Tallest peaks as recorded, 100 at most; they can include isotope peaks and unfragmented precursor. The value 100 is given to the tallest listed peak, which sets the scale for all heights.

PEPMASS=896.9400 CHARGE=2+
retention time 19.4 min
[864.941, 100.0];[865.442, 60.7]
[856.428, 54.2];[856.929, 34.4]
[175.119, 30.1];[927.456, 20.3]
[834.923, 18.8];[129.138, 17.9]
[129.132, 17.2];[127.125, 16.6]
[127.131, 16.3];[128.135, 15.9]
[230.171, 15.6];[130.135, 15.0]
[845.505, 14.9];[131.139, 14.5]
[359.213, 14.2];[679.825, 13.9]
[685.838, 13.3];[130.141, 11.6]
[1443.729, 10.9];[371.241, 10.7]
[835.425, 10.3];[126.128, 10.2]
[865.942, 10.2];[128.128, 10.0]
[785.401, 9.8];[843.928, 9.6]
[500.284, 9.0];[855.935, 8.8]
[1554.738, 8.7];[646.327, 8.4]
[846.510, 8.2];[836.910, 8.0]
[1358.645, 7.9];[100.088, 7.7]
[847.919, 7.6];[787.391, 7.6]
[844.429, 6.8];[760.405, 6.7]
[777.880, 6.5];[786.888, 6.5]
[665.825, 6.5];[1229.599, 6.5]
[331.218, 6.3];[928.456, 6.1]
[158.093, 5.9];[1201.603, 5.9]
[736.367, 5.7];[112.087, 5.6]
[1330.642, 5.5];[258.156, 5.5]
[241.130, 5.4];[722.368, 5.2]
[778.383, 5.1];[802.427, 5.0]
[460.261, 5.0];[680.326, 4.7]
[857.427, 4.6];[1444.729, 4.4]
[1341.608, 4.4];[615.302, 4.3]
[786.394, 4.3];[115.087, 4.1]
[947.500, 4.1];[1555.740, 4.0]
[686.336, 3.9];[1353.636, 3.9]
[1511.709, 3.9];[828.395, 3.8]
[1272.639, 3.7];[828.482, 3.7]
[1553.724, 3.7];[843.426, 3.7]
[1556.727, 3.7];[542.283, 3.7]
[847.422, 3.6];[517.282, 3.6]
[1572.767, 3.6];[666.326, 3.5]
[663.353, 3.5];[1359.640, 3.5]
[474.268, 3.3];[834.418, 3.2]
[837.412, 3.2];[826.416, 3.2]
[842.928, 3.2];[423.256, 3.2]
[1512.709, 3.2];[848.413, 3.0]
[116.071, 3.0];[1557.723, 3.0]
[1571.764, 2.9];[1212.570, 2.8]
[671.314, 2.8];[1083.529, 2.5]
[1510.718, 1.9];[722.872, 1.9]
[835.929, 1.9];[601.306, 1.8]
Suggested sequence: (+229.16)-ETGERPSNEEIM(+15.99)R 0.99
Chemical formula: C69[13C]4H122N21[15N]O28S
Monoisotopic mass: 1791.8624 Da
Share of listed intensity explained: 58%
Backbone bonds with an ion: 9 of 12
Protein's organism: Mus musculus
Residues whose order the peaks leave open: P6-E9
Annotation: 864.941 is precursor-64^2, 865.442 is precursor-64^2 isotope, 175.119 is y1, 927.456 is y8-64, 129.138 is reporter, 129.132 is reporter, 127.125 is reporter, 127.131 is reporter, 128.135 is reporter, 230.171 is tag ion, 130.135 is reporter, 131.139 is reporter, 359.213 is b1, 679.825 is b10^2, 130.141 is reporter, 371.241 is y3-64, 126.128 is reporter, 865.942 is precursor-64^2 2nd isotope, 128.128 is reporter, 785.401 is b5-17, 500.284 is y4-64, 646.327 is b4, 1358.645 is b10, 1229.599 is b9, 331.218 is a1, 928.456 is y8-64 isotope, 158.093 is y1-17, 1201.603 is a9, 736.367 is b11^2, 112.087 is Imm-R-17, 1330.642 is a10, 258.156 is y2-64, 802.427 is b5, 460.261 is b2, 680.326 is b10^2 isotope, 1341.608 is b10-17, 615.302 is b9^2, 517.282 is b3, 1359.640 is b10 isotope, 1212.570 is b9-17, 671.314 is b10-17^2, 1083.529 is b8-17

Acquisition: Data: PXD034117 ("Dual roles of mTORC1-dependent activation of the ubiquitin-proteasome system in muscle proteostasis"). In terms of species, the sample is from Mus musculus. Sample details: material: skeletal muscle. Digestion of the proteins employed trypsin. The mass spectrometer was Q Exactive HF.